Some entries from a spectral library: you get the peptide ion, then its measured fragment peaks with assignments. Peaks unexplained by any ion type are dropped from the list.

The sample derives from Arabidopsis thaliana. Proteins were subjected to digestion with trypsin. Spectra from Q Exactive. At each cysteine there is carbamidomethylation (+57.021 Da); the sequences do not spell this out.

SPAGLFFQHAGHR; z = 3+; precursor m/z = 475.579
120.082 (1.000) F immonium / 157.098 (0.531) a2 / 175.120 (0.672) y1 / 185.093 (0.328) b2 / 242.152 (0.144) internal AGL
369.201 (0.255) y3 / 440.238 (0.450) y4 / 500.251 (0.256) y8^2 / 577.298 (0.517) y5 / 620.823 (0.243) y11^2
705.356 (0.323) y6 / 852.426 (0.348) y7 / 999.503 (0.185) y8
P(correct): 99%

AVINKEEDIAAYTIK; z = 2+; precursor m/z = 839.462
129.103 (1.000) y1-18 / 130.087 (0.371) y1-17 / 136.076 (0.703) Y immonium / 143.119 (0.419) a2 / 147.114 (0.692) y1
171.114 (0.640) b2 / 260.198 (0.276) y2 / 300.156 (0.574) internal DIA / 361.247 (0.381) y3 / 429.200 (0.499) internal EDIA
666.379 (0.310) y6 / 689.361 (0.372) y12-17^2 / 894.485 (0.293) y8 / 1023.534 (0.378) y9 / 1152.583 (0.964) y10
1280.674 (0.309) y11 / 1394.713 (0.341) y12
P(correct): 99%

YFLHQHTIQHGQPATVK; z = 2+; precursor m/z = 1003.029
129.103 (0.141) y1-18 / 266.125 (0.176) internal HQ / 270.147 (0.127) internal PAT / 283.143 (0.160) a2 / 311.141 (0.169) b2
347.232 (0.189) y3 / 497.312 (0.135) y5-18 / 515.322 (1.000) y5 / 533.293 (0.216) a4 / 561.286 (0.242) b4
689.345 (0.341) b5 / 700.402 (0.295) y7 / 745.872 (0.454) b12^2 / 791.414 (0.255) y14^2 / 826.404 (0.149) b6
829.925 (0.167) b14^2 / 837.462 (0.246) y8 / 871.436 (0.272) b15-18^2 / 927.448 (0.128) b7 / 948.495 (0.131) y9-17
965.524 (0.126) y9 / 994.025 (0.157) precursor-18^2 / 994.526 (0.297) precursor-17^2 / 1040.546 (0.164) b8 / 1078.607 (0.125) y10
1168.601 (0.207) b9 / 1179.649 (0.206) y11 / 1305.653 (0.140) b10 / 1316.714 (0.390) y12 / 1490.741 (0.437) b12
P(correct): 99%

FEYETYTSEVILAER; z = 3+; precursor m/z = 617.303
120.082 (0.426) F immonium / 136.077 (0.464) Y immonium / 171.077 (0.043) internal TS-18 / 175.120 (0.341) y1 / 189.088 (0.069) internal TS
199.071 (0.077) internal SE-18 / 199.181 (0.098) internal IL-28 / 217.082 (0.114) internal SE / 227.176 (0.038) internal IL / 237.125 (0.043) internal TY-28
247.109 (0.035) internal TY-18 / 249.125 (0.260) a2 / 265.119 (0.119) internal TY / 277.119 (0.310) b2 / 287.135 (0.040) y2-17
293.115 (0.152) internal EY / 304.162 (0.123) y2 / 358.174 (0.043) y3-17 / 375.201 (0.584) y3 / 376.152 (0.130) internal YET-18
394.165 (0.103) internal YET / 440.181 (0.093) b3 / 471.261 (0.039) y4-17 / 488.285 (1.000) y4 / 569.224 (0.040) b4
601.370 (0.931) y5 / 652.261 (0.091) b5-18 / 670.280 (0.123) b5 / 700.440 (0.512) y6 / 815.331 (0.078) b6-18
829.485 (0.179) y7 / 916.516 (0.202) y8 / 1017.557 (0.112) y9 / 1132.464 (0.039) b9-18
P(correct): 99%

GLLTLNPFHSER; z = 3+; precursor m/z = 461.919
120.082 (0.432) F immonium / 143.119 (1.000) a2 / 171.114 (0.277) b2 / 175.120 (0.205) y1 / 187.145 (0.583) internal LT-28
197.129 (0.190) internal LT-18 / 215.140 (0.296) internal LT / 228.136 (0.239) internal LN / 386.690 (0.352) y6^2 / 391.195 (0.079) y3
443.712 (0.258) y7^2 / 528.256 (0.324) y4 / 675.323 (0.175) y5 / 772.376 (0.970) y6 / 886.424 (0.392) y7
999.498 (0.068) y8
P(correct): 99%